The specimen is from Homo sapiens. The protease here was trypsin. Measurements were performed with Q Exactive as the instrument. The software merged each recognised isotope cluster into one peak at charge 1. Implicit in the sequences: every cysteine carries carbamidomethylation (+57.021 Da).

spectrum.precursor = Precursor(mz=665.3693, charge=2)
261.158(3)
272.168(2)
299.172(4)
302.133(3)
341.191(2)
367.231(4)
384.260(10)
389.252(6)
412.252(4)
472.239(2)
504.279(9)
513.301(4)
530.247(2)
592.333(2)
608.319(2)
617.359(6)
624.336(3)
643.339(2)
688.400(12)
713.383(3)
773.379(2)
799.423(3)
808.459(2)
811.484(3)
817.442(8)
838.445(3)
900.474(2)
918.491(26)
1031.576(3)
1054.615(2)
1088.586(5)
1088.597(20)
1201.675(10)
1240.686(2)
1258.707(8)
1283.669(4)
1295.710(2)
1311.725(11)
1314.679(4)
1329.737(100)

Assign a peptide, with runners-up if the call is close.
AGLGLTEAIDKNK
Confidence: almost certain
Next best: none

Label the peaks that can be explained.
y2 +NK (261.158), y3 +K (389.252), y4 +D (504.279), y5 +I (617.359), y6 +A (688.400), y7 +E (817.442), y8 +T (918.491), y9 +L (1031.576), y10 +G (1088.597), y11 +L (1201.675), y12 +G (1258.707), b4 (299.172), b5 +L (412.252), b6 +T (513.301), b8 +EA (713.383), y8-H2O (900.474), y11-H2O²⁺ (592.333), y12-H2O (1240.686), b7-H2O (624.336), b9-H2O (808.459), a5 (384.260), prec (1329.737), internal TEA (302.133)

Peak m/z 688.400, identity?
Ion y6 is the peak at m/z 688.400: the last 6 residues (AIDKNK), charge 1+.

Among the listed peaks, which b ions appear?
b4, b5, b6 and b8.